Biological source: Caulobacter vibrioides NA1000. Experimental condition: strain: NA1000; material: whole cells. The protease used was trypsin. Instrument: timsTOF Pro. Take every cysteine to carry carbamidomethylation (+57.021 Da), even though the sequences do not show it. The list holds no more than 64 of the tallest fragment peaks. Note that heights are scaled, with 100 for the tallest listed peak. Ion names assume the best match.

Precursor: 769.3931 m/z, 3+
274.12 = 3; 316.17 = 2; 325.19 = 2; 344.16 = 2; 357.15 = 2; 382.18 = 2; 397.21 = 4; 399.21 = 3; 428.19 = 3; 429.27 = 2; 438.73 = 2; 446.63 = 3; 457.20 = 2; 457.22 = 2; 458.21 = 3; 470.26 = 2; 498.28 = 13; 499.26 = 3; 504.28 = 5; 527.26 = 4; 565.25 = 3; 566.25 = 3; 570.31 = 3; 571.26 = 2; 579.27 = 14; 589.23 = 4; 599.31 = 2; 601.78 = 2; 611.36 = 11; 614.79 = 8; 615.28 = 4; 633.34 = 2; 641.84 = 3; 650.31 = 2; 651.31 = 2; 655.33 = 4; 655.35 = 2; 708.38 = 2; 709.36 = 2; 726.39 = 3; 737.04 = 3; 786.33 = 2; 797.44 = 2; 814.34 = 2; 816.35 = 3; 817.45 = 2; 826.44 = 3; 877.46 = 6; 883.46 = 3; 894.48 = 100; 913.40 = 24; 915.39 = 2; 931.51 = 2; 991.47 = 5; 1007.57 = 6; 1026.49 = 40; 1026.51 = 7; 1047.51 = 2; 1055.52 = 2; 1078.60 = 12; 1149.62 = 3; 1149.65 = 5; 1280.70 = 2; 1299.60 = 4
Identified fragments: 399.21 (y(3) +HSR), 498.28 (y(4) +V), 611.36 (y(5) +L), 726.39 (y(6) +D), 797.44 (y(7) +A), 894.48 (y(8) +P), 1007.57 (y(9) +L), 504.28 (y(9)^2), 1078.60 (y(10) +A), 1149.65 (y(11) +A), 1280.70 (y(12) +M), 826.44 (y(15)^2 +EEI), 1055.52 (y(20)^2), 325.19 (b(3) +VPQ), 527.26 (b(5) +MA), 655.33 (b(7) +GA), 913.40 (b(9) +EE), 1026.49 (b(10) +I), 1299.60 (b(13) +MAA), 382.18 (y(3)-NH3), 708.38 (y(6)-H2O), 709.36 (y(6)-NH3), 877.46 (y(8)-NH3), 438.73 (y(8)-H2O^2)
Matches: {"VPQMAGAEEIMAALPADLVHSR": 0.98}
Theoretical neutral mass: 2305.1559 Da | Intensity explained: 67% | Source protein: Hydroxymethylglutaryl-CoA lyase (CCNA_00500, A0A0H3C5J6) | Residues: 54-75 | Measured neutral mass: 2305.157 Da